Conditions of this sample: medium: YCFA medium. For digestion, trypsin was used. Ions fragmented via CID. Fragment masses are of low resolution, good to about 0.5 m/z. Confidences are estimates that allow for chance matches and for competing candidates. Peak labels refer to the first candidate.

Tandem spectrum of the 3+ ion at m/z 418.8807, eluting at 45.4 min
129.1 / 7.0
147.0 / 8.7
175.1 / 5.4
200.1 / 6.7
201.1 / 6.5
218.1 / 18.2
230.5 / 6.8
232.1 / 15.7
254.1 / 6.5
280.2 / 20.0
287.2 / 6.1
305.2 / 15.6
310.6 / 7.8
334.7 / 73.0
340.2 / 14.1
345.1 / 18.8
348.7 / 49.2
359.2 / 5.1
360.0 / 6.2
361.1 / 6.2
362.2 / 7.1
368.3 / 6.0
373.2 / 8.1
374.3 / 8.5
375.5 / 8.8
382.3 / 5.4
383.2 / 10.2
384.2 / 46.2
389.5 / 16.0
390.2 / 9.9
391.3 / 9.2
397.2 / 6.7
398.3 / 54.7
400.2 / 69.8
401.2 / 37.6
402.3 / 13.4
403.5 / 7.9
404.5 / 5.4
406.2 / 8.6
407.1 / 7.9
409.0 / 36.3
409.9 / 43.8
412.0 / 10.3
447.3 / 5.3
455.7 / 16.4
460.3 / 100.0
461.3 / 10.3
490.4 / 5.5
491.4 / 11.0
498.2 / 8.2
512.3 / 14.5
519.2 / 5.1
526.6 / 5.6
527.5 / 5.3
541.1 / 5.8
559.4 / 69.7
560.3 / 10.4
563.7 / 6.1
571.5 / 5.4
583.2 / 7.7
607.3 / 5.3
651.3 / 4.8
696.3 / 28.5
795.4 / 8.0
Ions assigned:
175.1  y1
232.1  y2
280.2  y5^2+
345.1  y3
348.7  b6^2+
398.3  b7^2+
455.7  b8^2+
460.3  y4
461.3  y4 13C
512.3  b9^2+
559.4  y5
560.3  y5 13C
583.2  b5
696.3  b6
795.4  b7
Proposed sequence: AEHNMLVDLGR
Confidence: 99%
Not ruled out: n/a
Modified residues: none
Molecular formula: C52H87N17O17S
Monoisotopic mass: 1253.6187 Da
Mass error: +1.3 ppm
Explained intensity: 40%
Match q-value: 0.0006
Residues the ladder does not order: A1-M5